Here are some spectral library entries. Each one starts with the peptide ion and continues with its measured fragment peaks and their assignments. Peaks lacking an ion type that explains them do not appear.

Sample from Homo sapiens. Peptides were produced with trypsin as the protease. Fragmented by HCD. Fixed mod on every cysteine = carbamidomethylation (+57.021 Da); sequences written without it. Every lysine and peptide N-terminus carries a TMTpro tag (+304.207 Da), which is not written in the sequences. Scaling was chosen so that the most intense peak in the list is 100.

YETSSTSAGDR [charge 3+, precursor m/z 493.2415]
112.087 12 imm(R-NH3)
136.075 9 imm(Y)
158.092 17 y1-NH3+
175.119 82 y1+
305.215 34 whole tag
330.141 12 y3-NH3+
347.166 34 y3+
418.204 51 y4+
440.285 21 a1+
468.279 100 b1+
505.236 90 y5+
597.321 92 b2+
606.281 46 y6+
680.356 37 b3-H2O+
693.312 35 y7+
698.370 32 b3+
767.389 22 b4-H2O+
780.343 24 y8+
785.404 19 b4+
854.433 9 b5-H2O+
Reliability: 99%

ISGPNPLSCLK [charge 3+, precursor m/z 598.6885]
183.149 22 int PL-CO
201.123 2 int LS
211.144 7 int PL
212.103 11 int PN
248.070 3 int SC
269.124 4 int GPN
280.166 5 int PLS-H2O
298.176 4 int PLS
305.216 9 whole tag
356.157 3 int SGPN
362.724 2 y3++
390.305 5 a1+
418.300 23 b1+
451.322 51 y1+
487.321 2 b2-H2O+
505.332 12 b2+
511.306 2 y6++
534.359 3 a3+
544.344 6 b3-H2O+
562.354 39 b3+
564.406 22 y2+
659.412 2 b4+
724.436 14 y3+
745.454 10 a5+
755.439 4 b5-H2O+
756.426 5 b5-NH3+
773.449 100 b5+
793.456 2 y4-H2O+
811.468 37 y4+
924.552 3 y5+
983.589 2 b7+
Reliability: 99%